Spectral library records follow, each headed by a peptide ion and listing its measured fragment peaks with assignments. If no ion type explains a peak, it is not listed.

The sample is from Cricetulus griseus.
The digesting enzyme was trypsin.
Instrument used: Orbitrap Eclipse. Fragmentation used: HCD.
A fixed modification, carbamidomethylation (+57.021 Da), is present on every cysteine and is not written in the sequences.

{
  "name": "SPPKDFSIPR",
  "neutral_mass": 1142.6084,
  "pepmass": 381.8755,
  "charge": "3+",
  "mass": [120.080, 136.588, 157.097, 175.118, 185.092, 255.144, 272.172, 352.868, 472.288, 480.267, 619.353, 734.377, 862.478],
  "y": [1000, 86, 704, 418, 154, 144, 453, 123, 143, 461, 175, 436, 132],
  "ion": ["Imm-F", "y2++", "a2", "y1", "b2", "y2-NH3", "y2", "y9+++", "y4", "y8++", "y5", "y6", "y7"]
}
Chance of being right: 0.99

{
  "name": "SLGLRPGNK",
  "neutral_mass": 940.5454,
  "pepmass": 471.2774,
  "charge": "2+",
  "mass": [129.102, 130.086, 147.112, 173.128, 201.123, 258.145, 261.156, 327.214, 343.234, 371.223, 398.200, 415.228, 427.766, 462.774, 527.330, 571.332, 681.401, 684.418, 724.408, 741.434, 795.450],
  "y": [533, 129, 254, 1000, 195, 73, 23, 27, 24, 138, 22, 67, 121, 56, 56, 62, 28, 40, 154, 771, 89],
  "ion": ["y1-H2O", "y1-NH3", "y1", "a2", "b2", "b3", "y2", "int GLR", "a4", "b4", "y4-NH3", "y4", "y8++", "precursor-NH3++", "b5", "y5", "b7", "y6", "y7-NH3", "y7", "b8"]
}
Chance of being right: 0.99

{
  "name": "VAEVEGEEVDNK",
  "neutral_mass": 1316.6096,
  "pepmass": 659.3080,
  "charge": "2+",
  "mass": [143.117, 147.112, 171.112, 173.092, 187.071, 201.086, 201.123, 211.107, 229.117, 241.081, 243.146, 244.126, 259.091, 261.155, 272.160, 282.144, 298.101, 300.154, 316.113, 340.150, 358.160, 359.159, 371.228, 376.181, 399.222, 415.180, 429.197, 445.156, 457.239, 458.227, 475.250, 500.272, 509.736, 528.268, 586.285, 600.769, 604.292, 714.331, 733.334, 772.340, 773.328, 790.354, 843.377, 901.385, 919.396, 1000.460, 1018.464, 1129.493, 1147.506, 1218.548],
  "y": [660, 69, 1000, 51, 64, 246, 220, 104, 195, 14, 18, 42, 21, 317, 59, 29, 47, 939, 82, 41, 50, 40, 113, 302, 127, 51, 124, 28, 17, 17, 199, 21, 45, 40, 27, 14, 189, 18, 88, 51, 46, 843, 30, 199, 876, 18, 521, 91, 354, 197],
  "ion": ["a2", "y1", "b2", "int AE-CO", "int EG", "int AE", "int EV-CO", "int EV-H2O", "int EV", "int EE-H2O", "y2-H2O", "y2-NH3", "int EE", "y2", "a3", "b3-H2O", "int EGE-H2O", "b3", "int EGE", "int EVE-H2O", "int EVE", "y3-NH3", "a4", "y3", "b4", "int EVEG", "int AEVE", "int EGEE", "y4-H2O", "y4-NH3", "y4", "a5", "y9++", "b5", "y5-H2O", "y11-H2O++", "y5", "b7", "y6", "y7-H2O", "y7-NH3", "y7", "b8", "y8-H2O", "y8", "y9-H2O", "y9", "y10-H2O", "y10", "y11"]
}
Chance of being right: 0.99